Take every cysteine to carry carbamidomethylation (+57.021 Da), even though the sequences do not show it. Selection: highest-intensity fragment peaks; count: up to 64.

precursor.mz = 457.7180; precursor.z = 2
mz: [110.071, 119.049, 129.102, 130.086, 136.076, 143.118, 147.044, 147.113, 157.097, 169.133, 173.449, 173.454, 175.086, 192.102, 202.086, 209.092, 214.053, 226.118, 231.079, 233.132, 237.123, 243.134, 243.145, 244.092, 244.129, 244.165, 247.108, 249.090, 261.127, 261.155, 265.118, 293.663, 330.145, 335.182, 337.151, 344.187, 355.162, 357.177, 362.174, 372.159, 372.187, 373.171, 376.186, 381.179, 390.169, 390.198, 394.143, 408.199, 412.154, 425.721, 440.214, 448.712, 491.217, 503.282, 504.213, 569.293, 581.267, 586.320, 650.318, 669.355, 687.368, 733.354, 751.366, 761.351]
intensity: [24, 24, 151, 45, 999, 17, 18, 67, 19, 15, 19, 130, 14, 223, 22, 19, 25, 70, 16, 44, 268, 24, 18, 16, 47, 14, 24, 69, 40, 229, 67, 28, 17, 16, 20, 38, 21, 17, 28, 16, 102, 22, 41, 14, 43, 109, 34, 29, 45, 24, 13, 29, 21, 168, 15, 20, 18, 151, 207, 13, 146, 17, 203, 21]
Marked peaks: y_1-H2O = 129.10 | y_1-NH3 = 130.09 | imm Y = 136.08 | y_1 = 147.11 | int(TM[Oxidation]-H2O) = 231.08 | int(M[Oxidation]I-CO) = 233.13 | a_2 = 237.12 | int(IE) = 243.13 | y_2-H2O = 243.15 | int(EN) = 244.09 | y_2-NH3 = 244.13 | b_2-H2O = 247.11 | int(TM[Oxidation]) = 249.09 | int(M[Oxidation]I) = 261.13 | y_2 = 261.16 | b_2 = 265.12 | y_6-CH4SO^2 = 344.19 | int(IEN) = 357.18 | int(TM[Oxidation]I) = 362.17 | int(M[Oxidation]IE-H2O) = 372.16 | y_3-H2O = 372.19 | y_3-NH3 = 373.17 | y_6^2 = 376.19 | int(M[Oxidation]IE) = 390.17 | y_3 = 390.20 | b_3-H2O = 394.14 | b_3 = 412.15 | precursor-CH4SO^2 = 425.72 | precursor-H2O^2 = 448.71 | int(TM[Oxidation]IE) = 491.22 | y_4 = 503.28 | int(M[Oxidation]IEN) = 504.21 | y_5-CH4SO = 586.32 | y_5 = 650.32 | y_6-CH4SO = 687.37 | y_6-H2O = 733.35 | y_6 = 751.37
Candidate peptides:
1) YTM[Oxidation]IENK, 99%
PTMs: oxidation on M3
Calculated monoisotopic mass: 913.4215 Da
Precursor mass error: -0.1 ppm
Share of listed intensity explained: 80%
Bonds covered: 6 of 6
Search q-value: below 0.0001
Protein's organism: Sulfurospirillum multivorans
Neutral mass: 913.421 Da
Residues whose order the peaks leave open: none

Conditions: The study's record names Sulfurospirillum multivorans and Sulfurospirillum cavolei NBRC 109482. Protease for the digest: trypsin. MS2 spectra: HCD, acquired on Orbitrap Fusion.